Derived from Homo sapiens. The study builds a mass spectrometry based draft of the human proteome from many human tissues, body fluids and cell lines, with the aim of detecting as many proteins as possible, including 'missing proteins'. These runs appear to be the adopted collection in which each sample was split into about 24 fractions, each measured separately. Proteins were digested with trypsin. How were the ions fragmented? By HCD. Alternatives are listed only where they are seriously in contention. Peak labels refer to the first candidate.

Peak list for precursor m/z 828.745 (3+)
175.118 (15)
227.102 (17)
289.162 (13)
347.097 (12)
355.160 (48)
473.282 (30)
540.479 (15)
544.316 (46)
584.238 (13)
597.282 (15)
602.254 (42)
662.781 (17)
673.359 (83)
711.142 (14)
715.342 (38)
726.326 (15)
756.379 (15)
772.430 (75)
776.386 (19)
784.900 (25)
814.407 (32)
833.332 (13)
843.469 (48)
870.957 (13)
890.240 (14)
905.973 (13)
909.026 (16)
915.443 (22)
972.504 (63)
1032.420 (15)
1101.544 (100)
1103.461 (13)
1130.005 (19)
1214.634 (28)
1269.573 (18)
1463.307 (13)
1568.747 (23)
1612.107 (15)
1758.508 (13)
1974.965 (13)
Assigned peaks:
- 175.12: y1 +R
- 289.16: y2 +N
- 473.28: y4 +AI
- 544.32: y5 +A
- 673.36: y6 +E
- 772.43: y7 +V
- 843.47: y8 +A
- 972.50: y9 +E
- 1101.54: y10 +E
- 1214.63: y11 +I
- 784.90: y14^2 +PEQ
- 347.10: b3 +EC[Carbamidomethyl]G
- 602.25: b6 +VGV
- 715.34: b7 +I
- 814.41: b8 +V
- 915.44: b9 +T
- 776.39: y14-NH3^2
- 584.24: b6-H2O
- 227.10: int. PE
- 355.16: int. PEQ
- 597.28: int. PEQIE
- 726.33: int. PEQIEE
Sequence: EC[Carbamidomethyl]GVGVIVTPEQIEEAVEAAINR picked at isotope +1 [0.75]; EC[Carbamidomethyl]GVGVIVTPEQ[Deamidated]IEEAVEAAINR [0.15]
Deamidation and a 13C precursor both add about 1 Da.
Source protein: Glutamine--tRNA ligase (QARS1, P47897)
Position in protein: 110-132
Organism: Homo sapiens
Observed mass: 2483.213 Da (M+1 peak)